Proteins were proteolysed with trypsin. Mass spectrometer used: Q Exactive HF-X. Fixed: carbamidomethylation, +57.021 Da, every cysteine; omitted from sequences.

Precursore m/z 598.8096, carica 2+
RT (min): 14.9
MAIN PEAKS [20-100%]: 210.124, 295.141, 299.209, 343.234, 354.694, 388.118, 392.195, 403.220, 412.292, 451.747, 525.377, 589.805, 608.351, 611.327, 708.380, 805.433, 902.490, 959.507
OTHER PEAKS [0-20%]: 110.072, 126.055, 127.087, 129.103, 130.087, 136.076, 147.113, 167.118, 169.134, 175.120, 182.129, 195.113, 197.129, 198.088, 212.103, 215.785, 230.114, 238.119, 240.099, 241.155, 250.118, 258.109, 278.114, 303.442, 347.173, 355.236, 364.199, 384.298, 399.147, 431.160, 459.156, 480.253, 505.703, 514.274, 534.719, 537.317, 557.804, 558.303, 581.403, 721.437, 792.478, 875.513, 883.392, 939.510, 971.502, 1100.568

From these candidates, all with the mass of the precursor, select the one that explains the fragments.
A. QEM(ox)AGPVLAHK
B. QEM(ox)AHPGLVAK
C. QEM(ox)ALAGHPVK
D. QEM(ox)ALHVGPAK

C = QEM(ox)ALAGHPVK. Matched fragment ions of the b and y series: 5 for A, 5 for B, 8 for C and 6 for D.

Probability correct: 0.99
Identified fragments: [(147.11, "y1"), (343.23, "y3"), (537.32, "y5"), (608.35, "y6"), (721.44, "y7"), (792.48, "y8"), (939.51, "y9"), (258.11, "b2"), (129.10, "y1-H2O"), (130.09, "y1-NH3"), (875.51, "y9-CH4SO"), (240.10, "b2-H2O"), (388.12, "b3-NH3"), (459.16, "b4-NH3"), (230.11, "a2"), (589.81, "precursor-H2O++"), (110.07, "imm H")]